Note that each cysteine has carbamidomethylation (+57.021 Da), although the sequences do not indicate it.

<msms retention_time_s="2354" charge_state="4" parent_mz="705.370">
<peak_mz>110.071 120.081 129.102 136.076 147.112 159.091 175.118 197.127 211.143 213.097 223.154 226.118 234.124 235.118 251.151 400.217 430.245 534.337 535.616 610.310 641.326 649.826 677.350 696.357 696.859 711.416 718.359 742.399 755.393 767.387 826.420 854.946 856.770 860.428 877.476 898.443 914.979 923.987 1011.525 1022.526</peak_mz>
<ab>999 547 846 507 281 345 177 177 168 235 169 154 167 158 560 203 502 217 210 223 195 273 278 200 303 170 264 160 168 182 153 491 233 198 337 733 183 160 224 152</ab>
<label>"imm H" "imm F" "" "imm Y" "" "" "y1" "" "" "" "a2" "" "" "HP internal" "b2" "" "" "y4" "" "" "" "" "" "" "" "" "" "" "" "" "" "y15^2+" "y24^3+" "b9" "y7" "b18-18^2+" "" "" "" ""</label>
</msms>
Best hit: LHGSAASHVLHPESGLGYKDLDLVFR
Estimated confidence: 0.60

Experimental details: Sample conditions: run type: standard. The technique used to fragment the peptides was HCD. Material: synthetic peptides.